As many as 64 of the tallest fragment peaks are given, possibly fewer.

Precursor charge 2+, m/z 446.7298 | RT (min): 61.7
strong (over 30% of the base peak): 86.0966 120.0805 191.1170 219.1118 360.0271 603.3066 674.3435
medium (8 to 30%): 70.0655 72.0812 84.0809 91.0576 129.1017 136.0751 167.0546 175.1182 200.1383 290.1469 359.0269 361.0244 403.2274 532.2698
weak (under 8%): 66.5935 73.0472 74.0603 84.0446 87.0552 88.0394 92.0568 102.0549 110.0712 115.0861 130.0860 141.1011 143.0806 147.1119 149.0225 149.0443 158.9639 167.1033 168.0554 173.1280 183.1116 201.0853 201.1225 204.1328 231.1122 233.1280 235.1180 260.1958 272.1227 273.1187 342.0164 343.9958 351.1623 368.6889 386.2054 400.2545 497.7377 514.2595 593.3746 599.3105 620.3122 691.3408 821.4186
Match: AFAAEIDR, 99%
Mass error: +0.0 ppm | Protein's organism: Saccharomyces cerevisiae | Residues the ladder does not order: none
Annotation: {"y(1)": 175.12, "y(3)": 403.23, "y(4)": 532.27, "y(6)": 674.34, "y(7)": 821.42, "b(2)": 219.11, "b(3)": 290.15, "b(6)": 603.31, "y(2)-NH3": 273.12, "y(3)-NH3": 386.21, "y(4)-H2O": 514.26, "a(2)": 191.12, "internal AA-CO": 115.09, "internal AA": 143.08, "internal AE": 201.09, "internal AAE": 272.12, "imm(E-H2O)": 84.04, "imm(L/I)": 86.10, "imm(D)": 88.04, "imm(E)": 102.05, "imm(F)": 120.08}

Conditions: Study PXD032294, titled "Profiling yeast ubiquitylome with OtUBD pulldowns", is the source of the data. Sampled organism(s): Saccharomyces cerevisiae. Sample details: material: whole cell lysate, affinity pulldown eluate; medium: YPD; time: mid-exponential phase. Cleavage enzyme: trypsin. The mass spectrometer used for acquisition was Q Exactive.